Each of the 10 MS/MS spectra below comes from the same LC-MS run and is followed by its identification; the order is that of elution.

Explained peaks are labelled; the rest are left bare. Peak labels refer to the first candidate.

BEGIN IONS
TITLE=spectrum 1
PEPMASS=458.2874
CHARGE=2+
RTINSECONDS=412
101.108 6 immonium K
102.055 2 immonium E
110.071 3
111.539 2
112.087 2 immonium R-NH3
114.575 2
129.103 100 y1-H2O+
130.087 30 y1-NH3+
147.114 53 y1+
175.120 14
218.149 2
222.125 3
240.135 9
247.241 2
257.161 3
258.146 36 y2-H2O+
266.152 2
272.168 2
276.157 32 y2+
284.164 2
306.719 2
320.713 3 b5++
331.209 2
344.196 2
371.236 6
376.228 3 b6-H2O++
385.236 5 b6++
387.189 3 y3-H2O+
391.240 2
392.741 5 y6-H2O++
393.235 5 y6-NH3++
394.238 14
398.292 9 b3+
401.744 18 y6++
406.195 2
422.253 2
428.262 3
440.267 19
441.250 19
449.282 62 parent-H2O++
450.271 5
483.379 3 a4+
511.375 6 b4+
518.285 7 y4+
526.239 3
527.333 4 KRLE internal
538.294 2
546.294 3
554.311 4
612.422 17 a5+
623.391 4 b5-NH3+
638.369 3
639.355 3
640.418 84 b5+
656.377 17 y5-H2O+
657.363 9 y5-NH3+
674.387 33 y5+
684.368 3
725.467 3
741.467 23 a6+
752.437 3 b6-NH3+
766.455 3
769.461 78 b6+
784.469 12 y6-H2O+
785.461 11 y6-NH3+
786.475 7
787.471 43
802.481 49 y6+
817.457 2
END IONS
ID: IKRLEEK (secure)
Mods: none | Molecular formula: C40H74N12O12 | Calculated mass: 914.5549 Da | Precursor mass error: +5.8 ppm | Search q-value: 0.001 | Protein match: Transketolase (SAMN02745219_00565, A0A1M6C1U9) | Residues: 6-12 | Neutral mass: 914.560 Da | Order not shown by the fragments: none

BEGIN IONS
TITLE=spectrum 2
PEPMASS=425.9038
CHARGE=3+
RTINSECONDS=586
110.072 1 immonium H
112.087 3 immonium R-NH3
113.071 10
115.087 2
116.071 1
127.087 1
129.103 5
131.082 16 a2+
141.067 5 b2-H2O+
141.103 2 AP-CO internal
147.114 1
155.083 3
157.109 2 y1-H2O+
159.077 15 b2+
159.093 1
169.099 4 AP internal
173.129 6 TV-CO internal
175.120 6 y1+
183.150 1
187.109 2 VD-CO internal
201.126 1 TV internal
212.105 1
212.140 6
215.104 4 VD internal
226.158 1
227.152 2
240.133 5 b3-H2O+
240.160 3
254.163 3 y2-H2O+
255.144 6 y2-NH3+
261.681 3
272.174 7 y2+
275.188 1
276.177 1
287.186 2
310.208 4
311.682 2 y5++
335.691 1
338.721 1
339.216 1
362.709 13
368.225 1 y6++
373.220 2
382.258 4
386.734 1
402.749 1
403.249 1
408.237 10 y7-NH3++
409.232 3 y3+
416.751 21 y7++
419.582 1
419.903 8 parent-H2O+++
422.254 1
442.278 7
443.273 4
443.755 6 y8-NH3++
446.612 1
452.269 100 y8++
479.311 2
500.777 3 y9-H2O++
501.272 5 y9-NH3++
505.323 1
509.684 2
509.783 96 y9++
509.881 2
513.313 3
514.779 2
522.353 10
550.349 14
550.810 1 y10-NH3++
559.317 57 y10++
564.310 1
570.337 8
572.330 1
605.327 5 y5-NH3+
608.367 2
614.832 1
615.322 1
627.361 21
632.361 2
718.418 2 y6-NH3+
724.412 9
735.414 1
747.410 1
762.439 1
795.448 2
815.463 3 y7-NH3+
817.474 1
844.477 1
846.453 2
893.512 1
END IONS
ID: GTVDAPIGRHPR (secure)
Mods: none | Molecular formula: C54H90N20O16 | Calculated mass: 1274.6844 Da | Precursor mass error: +4.1 ppm | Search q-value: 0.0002 | Protein match: Pseudouridine synthase (GFC01_11875, A0A6N7IS35) | Residues: 184-195 | Neutral mass: 1274.690 Da | Order not shown by the fragments: G1-T2, G8-R9

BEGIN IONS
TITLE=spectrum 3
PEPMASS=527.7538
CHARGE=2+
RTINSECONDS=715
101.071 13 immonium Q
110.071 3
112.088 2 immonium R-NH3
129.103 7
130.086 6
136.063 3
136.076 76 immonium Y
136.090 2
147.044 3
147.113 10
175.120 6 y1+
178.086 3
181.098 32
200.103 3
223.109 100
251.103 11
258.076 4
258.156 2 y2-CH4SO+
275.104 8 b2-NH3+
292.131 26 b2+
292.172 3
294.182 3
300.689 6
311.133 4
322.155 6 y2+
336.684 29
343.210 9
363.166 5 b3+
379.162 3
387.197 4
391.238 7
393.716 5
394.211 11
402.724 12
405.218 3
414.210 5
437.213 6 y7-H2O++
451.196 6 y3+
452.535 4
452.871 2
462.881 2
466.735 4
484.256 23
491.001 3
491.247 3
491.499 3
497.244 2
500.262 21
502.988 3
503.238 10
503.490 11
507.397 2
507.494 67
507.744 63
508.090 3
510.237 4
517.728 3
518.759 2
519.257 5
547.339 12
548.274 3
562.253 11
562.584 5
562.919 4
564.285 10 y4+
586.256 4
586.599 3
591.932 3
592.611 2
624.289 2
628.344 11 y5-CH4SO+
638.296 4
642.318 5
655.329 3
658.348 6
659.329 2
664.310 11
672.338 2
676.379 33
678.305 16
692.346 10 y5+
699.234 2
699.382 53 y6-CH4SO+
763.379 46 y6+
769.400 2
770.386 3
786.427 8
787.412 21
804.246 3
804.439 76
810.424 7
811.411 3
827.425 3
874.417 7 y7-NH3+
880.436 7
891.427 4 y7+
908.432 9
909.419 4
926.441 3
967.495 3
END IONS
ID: YQAQIEM(+15.99)R (secure)
Mods: oxidation on M7 | Molecular formula: C44H71N13O15S | Calculated mass: 1053.4913 Da | Precursor mass error: +1.6 ppm | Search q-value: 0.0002 | Neutral mass: 1053.493 Da | Order not shown by the fragments: none

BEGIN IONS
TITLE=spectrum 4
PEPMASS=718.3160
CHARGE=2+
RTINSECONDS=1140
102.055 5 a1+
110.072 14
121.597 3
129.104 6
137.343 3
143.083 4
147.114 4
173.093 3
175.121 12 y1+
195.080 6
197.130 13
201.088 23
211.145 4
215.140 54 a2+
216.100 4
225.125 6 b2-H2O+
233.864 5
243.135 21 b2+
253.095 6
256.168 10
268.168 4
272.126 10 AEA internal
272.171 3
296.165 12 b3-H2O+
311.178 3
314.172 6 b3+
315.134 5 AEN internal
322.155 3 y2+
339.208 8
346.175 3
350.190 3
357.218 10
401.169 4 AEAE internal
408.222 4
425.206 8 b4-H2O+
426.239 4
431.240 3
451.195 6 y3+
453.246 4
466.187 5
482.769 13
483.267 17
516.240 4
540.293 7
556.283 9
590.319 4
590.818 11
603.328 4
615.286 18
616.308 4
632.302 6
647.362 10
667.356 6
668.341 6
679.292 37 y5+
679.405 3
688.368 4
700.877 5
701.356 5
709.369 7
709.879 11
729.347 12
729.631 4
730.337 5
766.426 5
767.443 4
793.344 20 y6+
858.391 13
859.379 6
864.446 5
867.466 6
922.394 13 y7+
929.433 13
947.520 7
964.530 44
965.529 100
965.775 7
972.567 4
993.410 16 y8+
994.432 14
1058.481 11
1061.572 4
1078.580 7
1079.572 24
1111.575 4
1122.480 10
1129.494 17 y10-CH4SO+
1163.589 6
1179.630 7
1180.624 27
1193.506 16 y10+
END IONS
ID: EIAEAENPMEM(+15.99)R (secure)
Mods: oxidation on M11 | Molecular formula: C57H94N16O23S2 | Calculated mass: 1434.6119 Da | Precursor mass error: +3.9 ppm | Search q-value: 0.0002 | Neutral mass: 1434.617 Da | Order not shown by the fragments: E1-I2, P8-M9

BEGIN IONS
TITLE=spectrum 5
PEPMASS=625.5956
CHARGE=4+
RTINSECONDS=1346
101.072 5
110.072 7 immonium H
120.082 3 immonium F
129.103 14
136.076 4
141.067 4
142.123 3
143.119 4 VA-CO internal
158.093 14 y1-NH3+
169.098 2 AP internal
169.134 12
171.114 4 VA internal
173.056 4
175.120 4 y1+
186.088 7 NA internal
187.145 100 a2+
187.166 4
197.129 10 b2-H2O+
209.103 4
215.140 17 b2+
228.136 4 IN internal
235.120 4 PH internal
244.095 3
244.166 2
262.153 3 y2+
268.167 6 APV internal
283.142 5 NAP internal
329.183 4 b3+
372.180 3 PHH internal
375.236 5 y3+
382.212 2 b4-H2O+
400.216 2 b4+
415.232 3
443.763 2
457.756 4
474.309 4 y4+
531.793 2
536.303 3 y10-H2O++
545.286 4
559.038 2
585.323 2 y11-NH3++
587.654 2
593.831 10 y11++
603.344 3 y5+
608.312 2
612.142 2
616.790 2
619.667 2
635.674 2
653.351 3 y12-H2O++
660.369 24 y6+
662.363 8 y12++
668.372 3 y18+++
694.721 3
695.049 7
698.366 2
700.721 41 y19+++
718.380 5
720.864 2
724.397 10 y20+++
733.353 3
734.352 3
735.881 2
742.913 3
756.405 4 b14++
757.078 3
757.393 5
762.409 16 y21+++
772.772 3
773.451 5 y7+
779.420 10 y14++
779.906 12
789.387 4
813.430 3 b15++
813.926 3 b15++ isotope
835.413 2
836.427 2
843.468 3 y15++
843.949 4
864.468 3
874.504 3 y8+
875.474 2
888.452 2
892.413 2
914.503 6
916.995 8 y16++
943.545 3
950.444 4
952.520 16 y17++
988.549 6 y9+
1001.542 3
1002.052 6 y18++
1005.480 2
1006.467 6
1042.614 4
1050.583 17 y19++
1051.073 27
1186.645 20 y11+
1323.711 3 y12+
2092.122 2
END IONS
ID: TINAPVAFKPHHPTNTLGEVISR (secure)
Mods: none | Molecular formula: C112H179N33O32 | Calculated mass: 2498.3394 Da | Precursor mass error: +5.6 ppm | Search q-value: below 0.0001 | Protein match: 2,3-bisphosphoglycerate-independent phosphoglycerate mutase (gpmI, A0A1M6C4R3) | Residues: 301-323 | Neutral mass: 2498.353 Da | Order not shown by the fragments: T1-I2, P10-H11, P13-T14

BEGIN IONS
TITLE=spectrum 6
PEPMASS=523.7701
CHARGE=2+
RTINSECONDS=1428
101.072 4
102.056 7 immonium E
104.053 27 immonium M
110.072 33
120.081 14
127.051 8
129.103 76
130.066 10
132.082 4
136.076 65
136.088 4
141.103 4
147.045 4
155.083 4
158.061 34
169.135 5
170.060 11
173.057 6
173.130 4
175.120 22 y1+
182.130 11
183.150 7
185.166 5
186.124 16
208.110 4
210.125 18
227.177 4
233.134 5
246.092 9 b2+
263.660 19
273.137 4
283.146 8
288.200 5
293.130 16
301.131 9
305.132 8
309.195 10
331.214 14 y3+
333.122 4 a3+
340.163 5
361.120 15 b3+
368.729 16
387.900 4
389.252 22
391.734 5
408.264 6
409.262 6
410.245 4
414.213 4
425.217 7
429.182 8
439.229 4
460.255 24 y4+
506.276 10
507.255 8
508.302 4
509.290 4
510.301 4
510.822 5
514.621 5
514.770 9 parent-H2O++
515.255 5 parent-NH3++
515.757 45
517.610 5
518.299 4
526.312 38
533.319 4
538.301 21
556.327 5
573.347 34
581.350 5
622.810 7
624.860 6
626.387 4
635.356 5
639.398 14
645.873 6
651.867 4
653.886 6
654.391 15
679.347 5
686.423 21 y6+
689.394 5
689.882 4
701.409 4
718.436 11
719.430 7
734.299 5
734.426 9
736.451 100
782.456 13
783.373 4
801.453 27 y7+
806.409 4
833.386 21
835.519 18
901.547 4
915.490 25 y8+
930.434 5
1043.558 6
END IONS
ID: MNDLIEGVR (secure)
Mods: none | Molecular formula: C43H75N13O15S | Calculated mass: 1045.5226 Da | Precursor mass error: +2.9 ppm | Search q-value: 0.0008 | Neutral mass: 1045.526 Da | Order not shown by the fragments: G7-V8

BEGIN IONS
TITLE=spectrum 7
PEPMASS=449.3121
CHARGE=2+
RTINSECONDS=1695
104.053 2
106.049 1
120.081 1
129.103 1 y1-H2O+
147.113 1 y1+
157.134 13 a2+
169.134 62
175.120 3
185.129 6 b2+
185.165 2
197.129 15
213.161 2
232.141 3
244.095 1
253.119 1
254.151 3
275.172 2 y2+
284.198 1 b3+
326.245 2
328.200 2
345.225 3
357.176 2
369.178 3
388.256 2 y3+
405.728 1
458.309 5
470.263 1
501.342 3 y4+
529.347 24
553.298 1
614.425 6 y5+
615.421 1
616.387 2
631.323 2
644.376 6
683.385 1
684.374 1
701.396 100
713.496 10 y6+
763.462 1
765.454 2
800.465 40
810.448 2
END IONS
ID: AIVLILQK (probable)
Mods: none | Molecular formula: C43H80N10O10 | Calculated mass: 896.6059 Da | Precursor mass error: +4.2 ppm | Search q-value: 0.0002 | Protein match: Hydrophobic/amphiphilic exporter-1, HAE1 family (SAMN02745219_00720, A0A1M6CQV4) | Residues: 282-289 | Neutral mass: 896.610 Da | Order not shown by the fragments: A1-I2

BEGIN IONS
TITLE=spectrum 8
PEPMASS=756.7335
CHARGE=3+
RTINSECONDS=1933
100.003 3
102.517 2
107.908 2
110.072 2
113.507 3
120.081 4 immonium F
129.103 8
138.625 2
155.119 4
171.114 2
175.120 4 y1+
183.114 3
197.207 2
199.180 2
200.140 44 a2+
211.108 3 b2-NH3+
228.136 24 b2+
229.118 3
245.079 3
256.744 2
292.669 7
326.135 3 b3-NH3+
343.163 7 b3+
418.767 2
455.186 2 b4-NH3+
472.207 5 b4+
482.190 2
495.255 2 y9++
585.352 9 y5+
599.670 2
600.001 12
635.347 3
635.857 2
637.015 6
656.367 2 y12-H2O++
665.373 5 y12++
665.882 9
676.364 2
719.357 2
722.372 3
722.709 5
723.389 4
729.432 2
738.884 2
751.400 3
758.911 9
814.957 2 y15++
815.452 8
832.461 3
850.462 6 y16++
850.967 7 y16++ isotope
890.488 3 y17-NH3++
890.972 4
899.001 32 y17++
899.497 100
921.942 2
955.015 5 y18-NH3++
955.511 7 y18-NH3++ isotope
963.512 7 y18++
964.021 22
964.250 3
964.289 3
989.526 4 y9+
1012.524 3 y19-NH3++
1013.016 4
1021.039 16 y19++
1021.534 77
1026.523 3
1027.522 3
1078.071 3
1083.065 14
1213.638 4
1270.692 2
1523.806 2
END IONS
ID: NLDEPALADRLAGAFEPQKGR (probable)
Mods: none | Molecular formula: C98H158N30O32 | Calculated mass: 2267.1658 Da | Precursor mass error: +5.7 ppm | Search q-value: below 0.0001 | Protein match: Diadenylate cyclase (dacA, A0A1M6E4L7) | Residues: 243-263 | Neutral mass: 2267.179 Da | Order not shown by the fragments: N1-L2, L7-D9, R10-A12, G13-E16, P17-G20

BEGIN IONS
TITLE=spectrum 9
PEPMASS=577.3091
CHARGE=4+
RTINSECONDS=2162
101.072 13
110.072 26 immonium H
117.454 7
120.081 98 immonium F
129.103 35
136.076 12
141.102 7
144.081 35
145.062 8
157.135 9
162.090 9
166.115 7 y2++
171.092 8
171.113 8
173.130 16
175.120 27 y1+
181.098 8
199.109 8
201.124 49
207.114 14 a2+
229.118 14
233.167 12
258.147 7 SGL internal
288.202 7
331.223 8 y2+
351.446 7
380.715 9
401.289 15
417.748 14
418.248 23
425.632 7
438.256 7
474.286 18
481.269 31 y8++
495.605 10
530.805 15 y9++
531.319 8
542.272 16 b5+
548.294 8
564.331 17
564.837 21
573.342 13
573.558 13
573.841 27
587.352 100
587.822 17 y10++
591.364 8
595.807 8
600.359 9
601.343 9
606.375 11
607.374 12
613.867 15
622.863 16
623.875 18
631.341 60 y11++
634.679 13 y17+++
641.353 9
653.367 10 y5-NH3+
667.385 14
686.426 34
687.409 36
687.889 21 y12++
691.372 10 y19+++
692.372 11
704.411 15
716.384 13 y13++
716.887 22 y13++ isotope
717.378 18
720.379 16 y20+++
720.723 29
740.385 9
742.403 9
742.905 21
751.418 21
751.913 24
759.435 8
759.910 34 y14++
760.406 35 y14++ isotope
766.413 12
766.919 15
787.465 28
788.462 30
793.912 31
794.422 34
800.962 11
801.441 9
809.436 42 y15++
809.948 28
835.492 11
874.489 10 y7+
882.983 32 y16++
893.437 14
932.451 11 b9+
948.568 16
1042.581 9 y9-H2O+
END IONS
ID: FSGLHFVSGLSNVSFGLPERR (secure)
Mods: none | Molecular formula: C105H160N30O29 | Calculated mass: 2305.1967 Da | Precursor mass error: +4.6 ppm | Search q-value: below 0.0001 | Protein match: 5-methyltetrahydrofolate--homocysteine methyltransferase (SAMN02745219_03408, A0A1M6MDR5) | Residues: 188-208 | Neutral mass: 2305.207 Da | Order not shown by the fragments: G3-L4, F15-E19

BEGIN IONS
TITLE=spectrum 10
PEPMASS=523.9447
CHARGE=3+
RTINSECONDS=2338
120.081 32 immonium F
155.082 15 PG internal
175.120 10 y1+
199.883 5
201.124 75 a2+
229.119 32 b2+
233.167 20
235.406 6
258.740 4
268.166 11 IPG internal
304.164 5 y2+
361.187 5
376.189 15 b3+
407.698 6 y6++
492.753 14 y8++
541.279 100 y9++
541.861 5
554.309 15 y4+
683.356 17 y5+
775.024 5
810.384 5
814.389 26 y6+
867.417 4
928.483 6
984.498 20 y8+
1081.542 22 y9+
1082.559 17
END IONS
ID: DIFIPGIMEHIER (secure)
Mods: none | Molecular formula: C71H112N18O20S | Calculated mass: 1568.8021 Da | Precursor mass error: +6.5 ppm | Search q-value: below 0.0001 | Protein match: Carbamoyl phosphate synthase large chain (carB, A0A1M6J1Q2) | Residues: 765-777 | Neutral mass: 1568.812 Da | Order not shown by the fragments: D1-I2, G6-I7, H10-I11

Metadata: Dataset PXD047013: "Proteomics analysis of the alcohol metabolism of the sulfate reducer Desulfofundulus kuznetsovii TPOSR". The sample was taken from Desulfofundulus sp. TPOSR. The sample: strain: TPOSR (DSM 110707); genome: GCF_011393055.1; material: cells; treatment: lactate (20 mM) as electron donor; time: mid-exponential phase. Digest: trypsin. These are HCD spectra acquired on Orbitrap Exploris 480.